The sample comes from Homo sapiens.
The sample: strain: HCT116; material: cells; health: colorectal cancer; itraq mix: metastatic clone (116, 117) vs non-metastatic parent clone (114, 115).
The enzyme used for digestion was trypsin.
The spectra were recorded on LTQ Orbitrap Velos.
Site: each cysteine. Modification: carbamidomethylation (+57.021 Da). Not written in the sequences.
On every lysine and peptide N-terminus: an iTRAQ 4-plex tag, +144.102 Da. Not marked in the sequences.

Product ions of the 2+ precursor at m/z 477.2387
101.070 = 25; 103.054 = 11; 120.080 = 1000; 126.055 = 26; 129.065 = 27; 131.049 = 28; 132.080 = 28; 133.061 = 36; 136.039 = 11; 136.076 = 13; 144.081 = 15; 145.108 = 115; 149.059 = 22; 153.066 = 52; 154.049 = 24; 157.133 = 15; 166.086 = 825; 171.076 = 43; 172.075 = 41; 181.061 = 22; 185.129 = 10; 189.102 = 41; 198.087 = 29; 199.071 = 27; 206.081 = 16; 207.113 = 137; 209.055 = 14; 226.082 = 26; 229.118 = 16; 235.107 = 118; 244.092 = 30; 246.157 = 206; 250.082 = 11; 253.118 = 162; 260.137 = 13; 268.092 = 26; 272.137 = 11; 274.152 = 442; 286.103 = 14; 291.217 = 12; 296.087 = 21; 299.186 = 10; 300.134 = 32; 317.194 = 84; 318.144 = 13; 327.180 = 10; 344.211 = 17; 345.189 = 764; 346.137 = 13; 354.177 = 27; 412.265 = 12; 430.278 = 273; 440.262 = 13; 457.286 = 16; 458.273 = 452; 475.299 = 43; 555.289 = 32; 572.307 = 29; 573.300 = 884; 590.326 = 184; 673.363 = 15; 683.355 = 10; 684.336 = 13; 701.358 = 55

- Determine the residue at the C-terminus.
  Phenylalanine [F].

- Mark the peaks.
  101.070 = imm. Q | 120.080 = imm. F | 145.108 = tag ion | 157.133 = int(AL-CO) | 166.086 = y1 | 185.129 = int(AL) | 229.118 = int(LD) | 235.107 = y2-H2O | 244.092 = int(DQ) | 246.157 = a1 | 253.118 = y2 | 274.152 = b1 | 317.194 = a2 | 327.180 = b2-H2O | 345.189 = b2 | 430.278 = a3 | 440.262 = b3-H2O | 458.273 = b3 | 555.289 = b4-H2O | 573.300 = b4 | 673.363 = a5 | 684.336 = b5-NH3 | 701.358 = b5

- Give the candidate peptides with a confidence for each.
  EALDQSF
Conf.: 0.99

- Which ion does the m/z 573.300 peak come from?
  The ion b4 gives the peak at m/z 573.300; it corresponds to the first 4 residues (EALD), charge 1+.

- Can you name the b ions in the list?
  b1, b2, b3, b4 and b5.